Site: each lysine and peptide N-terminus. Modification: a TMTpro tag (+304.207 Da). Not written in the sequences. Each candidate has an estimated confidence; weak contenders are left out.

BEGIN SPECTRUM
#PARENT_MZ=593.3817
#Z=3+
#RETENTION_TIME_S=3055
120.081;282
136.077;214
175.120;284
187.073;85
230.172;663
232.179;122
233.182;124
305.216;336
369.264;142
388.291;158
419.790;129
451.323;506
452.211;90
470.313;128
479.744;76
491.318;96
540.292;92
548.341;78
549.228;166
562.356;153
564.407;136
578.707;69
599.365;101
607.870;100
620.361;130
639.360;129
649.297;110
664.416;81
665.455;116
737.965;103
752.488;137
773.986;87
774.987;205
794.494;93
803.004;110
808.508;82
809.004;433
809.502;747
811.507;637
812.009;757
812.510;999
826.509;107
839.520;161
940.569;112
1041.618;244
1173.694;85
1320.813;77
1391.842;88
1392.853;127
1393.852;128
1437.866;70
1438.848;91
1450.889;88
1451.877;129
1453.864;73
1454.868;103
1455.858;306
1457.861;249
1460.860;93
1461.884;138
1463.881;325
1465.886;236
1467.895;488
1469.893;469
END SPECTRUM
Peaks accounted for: y1+ at 451.323; y2+ at 564.407; y3+ at 665.455; y4+ at 752.488; y5+ at 839.520; y6+ at 940.569; y7+ at 1041.618; b1++ at 369.264; b2++ at 419.790; b3++ at 470.313; b6++ at 607.870; b7++ at 664.416; b5-H2O++ at 548.341; whole tag at 305.216
Hits:
1. KTTSSTLK, secure
Modified residues: only the fixed ones
Precursor mass error: +5.7 ppm
Intensity explained: 18%
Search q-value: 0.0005
From protein: Phosphatidylinositol 4-phosphate 5-kinase type-1 gamma (Pip5k1c, O70161)
Position in protein: 73-80
Organism: Mus musculus
Order not fixed by the main ion series: none

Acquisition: Sample organism: Mus musculus. Sample details: run type: fraction series; material: hippocampus; fraction: 20. Digestion protease: trypsin. Instrument = Orbitrap Exploris 480; fragmentation = HCD.